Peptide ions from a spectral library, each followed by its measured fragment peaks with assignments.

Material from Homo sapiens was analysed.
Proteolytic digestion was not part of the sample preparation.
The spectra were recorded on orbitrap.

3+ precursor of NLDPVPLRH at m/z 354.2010
'86.10','14' <L/I immonium>
'87.06','7' <a1>
'88.04','8' <D immonium>
'110.07','5' <H immonium>
'120.08','2'
'136.08','3'
'141.10','5'
'155.12','4'
'156.08','6' <y1>
'166.09','4'
'169.13','18' <int(PV-CO)>
'175.12','2'
'183.11','6'
'185.09','4' <int(DP-CO)>
'197.13','7' <int(PV)>
'200.14','16' <a2>
'211.11','3' <b2-NH3>
'213.09','7' <int(DP)>
'226.63','2'
'228.13','6' <b2>
'281.11','2'
'284.16','3'
'286.86','2'
'309.11','5'
'325.15','2' <b3-H2O>
'330.85','24'
'342.85','4'
'359.72','2' <y6++>
'367.24','5' <int(PLR)>
'385.26','20'
'425.26','7' <y3>
'435.23','3'
'440.21','3' <b4>
'477.24','7'
'505.30','3'
'522.31','100' <y4>
'621.39','4' <y5>
'718.43','3' <y6>
'956.53','22'
'1060.59','8' <parent>
Confidence: 0.99

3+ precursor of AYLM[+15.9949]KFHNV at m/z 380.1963
'84.04','6'
'84.08','14' <K-NH3 immonium>
'86.10','35' <L/I immonium>
'110.07','19' <H immonium>
'120.08','12' <F immonium>
'129.10','14'
'136.08','100' <Y immonium>
'165.05','6'
'180.10','9'
'182.08','6'
'188.01','5'
'197.13','5'
'199.11','5'
'207.11','30' <a2>
'215.10','5' <y2-NH3>
'232.13','6' <y2>
'235.11','4' <b2>
'237.09','4'
'237.12','8'
'249.16','16'
'254.16','10'
'285.13','5' <int(FH)>
'319.14','11'
'341.19','5'
'361.83','4'
'362.82','36'
'369.19','7' <y3>
'371.20','4'
'396.20','6' <y6++>
'420.74','4'
'489.26','6'
'516.25','6' <y4>
'533.27','5'
'644.36','9' <y5>
'662.31','5'
'727.38','11' <y6-CH4SO>
'791.38','8' <y6>
'796.45','4'
'904.47','13' <y7>
'1049.60','21'
Confidence: 0.99